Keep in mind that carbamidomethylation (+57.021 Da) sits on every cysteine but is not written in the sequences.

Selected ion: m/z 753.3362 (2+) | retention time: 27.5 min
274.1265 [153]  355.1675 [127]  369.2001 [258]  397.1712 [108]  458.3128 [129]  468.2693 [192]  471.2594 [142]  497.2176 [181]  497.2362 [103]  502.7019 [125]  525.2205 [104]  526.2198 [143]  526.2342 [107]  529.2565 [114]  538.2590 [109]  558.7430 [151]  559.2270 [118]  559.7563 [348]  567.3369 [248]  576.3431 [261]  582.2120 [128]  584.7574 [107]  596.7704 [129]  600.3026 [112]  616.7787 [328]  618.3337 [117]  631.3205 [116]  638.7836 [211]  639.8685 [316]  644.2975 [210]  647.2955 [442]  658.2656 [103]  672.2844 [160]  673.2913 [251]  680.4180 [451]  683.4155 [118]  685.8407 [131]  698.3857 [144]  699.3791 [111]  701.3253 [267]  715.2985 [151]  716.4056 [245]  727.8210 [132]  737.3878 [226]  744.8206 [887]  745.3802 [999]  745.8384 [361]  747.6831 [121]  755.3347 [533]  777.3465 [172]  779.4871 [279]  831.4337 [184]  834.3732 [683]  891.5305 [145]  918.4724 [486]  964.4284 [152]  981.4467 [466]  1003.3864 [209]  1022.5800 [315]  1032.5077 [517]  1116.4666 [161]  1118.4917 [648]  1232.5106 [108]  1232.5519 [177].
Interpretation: SWNHFGCNINEK
Match probability: 99%
Precursor mass error: +4.0 ppm; Matched intensity: 32%; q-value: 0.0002; Specificity: one end was not made by the enzyme
Fragment annotation:
274.1265 [153](?)  355.1675 [127](?)  369.2001 [258](?)  397.1712 [108](?)  458.3128 [129](?)  468.2693 [192](?)  471.2594 [142](?)  497.2176 [181](?)  497.2362 [103](?)  502.7019 [125](?)  525.2205 [104](b4)  526.2198 [143](?)  526.2342 [107](?)  529.2565 [114](?)  538.2590 [109](?)  558.7430 [151](b9^2)  559.2270 [118](?)  559.7563 [348](y9^2)  567.3369 [248](?)  576.3431 [261](?)  582.2120 [128](?)  584.7574 [107](?)  596.7704 [129](?)  600.3026 [112](y5-17)  616.7787 [328](y10^2)  618.3337 [117](?)  631.3205 [116](?)  638.7836 [211](?)  639.8685 [316](?)  644.2975 [210](a5)  647.2955 [442](?)  658.2656 [103](?)  672.2844 [160](b5)  673.2913 [251](?)  680.4180 [451](?)  683.4155 [118](?)  685.8407 [131](?)  698.3857 [144](?)  699.3791 [111](?)  701.3253 [267](?)  715.2985 [151](?)  716.4056 [245](?)  727.8210 [132](?)  737.3878 [226](?)  744.8206 [887](precursor-17^2)  745.3802 [999](?)  745.8384 [361](?)  747.6831 [121](?)  755.3347 [533](?)  777.3465 [172](y6)  779.4871 [279](?)  831.4337 [184](?)  834.3732 [683](y7)  891.5305 [145](?)  918.4724 [486](?)  964.4284 [152](y8-17)  981.4467 [466](y8)  1003.3864 [209](b8)  1022.5800 [315](?)  1032.5077 [517](?)  1116.4666 [161](b9)  1118.4917 [648](y9)  1232.5106 [108](?)  1232.5519 [177](y10).

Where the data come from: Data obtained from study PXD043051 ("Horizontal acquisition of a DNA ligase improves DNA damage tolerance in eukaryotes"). The sample analysed here came from Adineta vaga. Experimental condition: material: whole animal soluble protein extract. Protease for the digest: trypsin. Mass spectrometer used: timsTOF Pro.